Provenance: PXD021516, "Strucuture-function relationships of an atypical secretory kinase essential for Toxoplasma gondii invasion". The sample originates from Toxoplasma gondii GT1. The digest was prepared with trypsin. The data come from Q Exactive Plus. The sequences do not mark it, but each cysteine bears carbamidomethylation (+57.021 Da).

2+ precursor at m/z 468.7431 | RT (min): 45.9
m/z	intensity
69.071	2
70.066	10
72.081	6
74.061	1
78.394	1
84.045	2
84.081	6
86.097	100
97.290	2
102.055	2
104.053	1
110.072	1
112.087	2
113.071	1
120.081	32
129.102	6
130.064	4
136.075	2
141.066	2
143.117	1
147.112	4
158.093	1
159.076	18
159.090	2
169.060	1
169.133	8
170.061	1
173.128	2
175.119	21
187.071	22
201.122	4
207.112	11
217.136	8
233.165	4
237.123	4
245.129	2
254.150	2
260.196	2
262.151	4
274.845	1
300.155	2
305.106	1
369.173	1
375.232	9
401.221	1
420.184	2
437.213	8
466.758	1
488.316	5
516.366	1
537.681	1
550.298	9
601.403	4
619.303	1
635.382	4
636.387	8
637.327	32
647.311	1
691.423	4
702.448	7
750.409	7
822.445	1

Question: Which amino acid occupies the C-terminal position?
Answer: Arginine, i.e. R.

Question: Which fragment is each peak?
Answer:
mz,ion
175.119,y1
437.213,y3
550.298,y4
637.327,y5
750.409,y6
187.071,b2
300.155,b3
158.093,y1-NH3
420.184,y3-NH3
169.060,b2-H2O
369.173,b4-H2O
159.076,a2
173.128,internal-LS-CO
201.122,internal-LS
86.097,imm(L/I)
112.087,imm(R-NH3)
120.081,imm(F)

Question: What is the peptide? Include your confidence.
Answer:
1. DALSLFDR	almost certain, 99%

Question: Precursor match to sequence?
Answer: The expected m/z is 468.7429, making the error +0.4 ppm.

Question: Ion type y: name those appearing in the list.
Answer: y1, y3, y4, y5 and y6.

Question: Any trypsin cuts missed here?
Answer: None were missed.

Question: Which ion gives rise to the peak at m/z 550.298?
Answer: The signal at m/z 550.298 is annotated y4: the last 4 residues (LFDR), charge 1+.